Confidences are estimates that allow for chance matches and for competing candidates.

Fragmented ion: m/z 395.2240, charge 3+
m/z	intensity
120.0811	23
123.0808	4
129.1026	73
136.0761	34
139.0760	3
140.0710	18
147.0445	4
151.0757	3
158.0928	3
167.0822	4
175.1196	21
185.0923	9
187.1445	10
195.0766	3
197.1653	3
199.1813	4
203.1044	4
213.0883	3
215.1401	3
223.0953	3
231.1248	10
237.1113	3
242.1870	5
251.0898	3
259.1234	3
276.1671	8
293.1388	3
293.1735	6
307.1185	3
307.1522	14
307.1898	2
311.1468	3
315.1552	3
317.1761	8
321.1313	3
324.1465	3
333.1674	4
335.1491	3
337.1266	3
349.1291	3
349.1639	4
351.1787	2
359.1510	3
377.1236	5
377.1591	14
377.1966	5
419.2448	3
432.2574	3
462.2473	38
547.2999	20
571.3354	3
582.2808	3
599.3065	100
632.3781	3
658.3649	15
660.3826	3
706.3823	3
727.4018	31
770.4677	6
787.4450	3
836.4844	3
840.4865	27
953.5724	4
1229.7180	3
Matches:
* ETILKHWTR (0.99)
Monoisotopic mass: 1182.6509 Da; Error: -0.7 ppm; Share of listed intensity explained: 38%; Bonds covered: 7 of 8; Taxon: Homo sapiens
What each peak is:
120.0811	23	n/a
123.0808	4	n/a
129.1026	73	n/a
136.0761	34	n/a
139.0760	3	n/a
140.0710	18	n/a
147.0445	4	n/a
151.0757	3	n/a
158.0928	3	y1-NH3
167.0822	4	n/a
175.1196	21	y1
185.0923	9	n/a
187.1445	10	n/a
195.0766	3	n/a
197.1653	3	n/a
199.1813	4	n/a
203.1044	4	a2
213.0883	3	b2-H2O
215.1401	3	n/a
223.0953	3	n/a
231.1248	10	n/a
237.1113	3	n/a
242.1870	5	n/a
251.0898	3	n/a
259.1234	3	n/a
276.1671	8	y2
293.1388	3	n/a
293.1735	6	n/a
307.1185	3	n/a
307.1522	14	n/a
307.1898	2	n/a
311.1468	3	n/a
315.1552	3	n/a
317.1761	8	n/a
321.1313	3	n/a
324.1465	3	n/a
333.1674	4	n/a
335.1491	3	n/a
337.1266	3	n/a
349.1291	3	n/a
349.1639	4	n/a
351.1787	2	n/a
359.1510	3	n/a
377.1236	5	n/a
377.1591	14	n/a
377.1966	5	n/a
419.2448	3	n/a
432.2574	3	n/a
462.2473	38	y3
547.2999	20	n/a
571.3354	3	n/a
582.2808	3	y4-NH3
599.3065	100	y4
632.3781	3	n/a
658.3649	15	n/a
660.3826	3	n/a
706.3823	3	n/a
727.4018	31	y5
770.4677	6	n/a
787.4450	3	n/a
836.4844	3	n/a
840.4865	27	y6
953.5724	4	y7
1229.7180	3	n/a

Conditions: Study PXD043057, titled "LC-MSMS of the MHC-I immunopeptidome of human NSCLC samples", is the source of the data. This sample is of Homo sapiens origin. Conditions of this sample: material: lung tumor tissue; clinical group: non-small cell lung carcinoma; extract: MHC class I immunoprecipitation (W6/32), eluted peptides. No protease was added before measurement. These spectra were measured on orbitrap.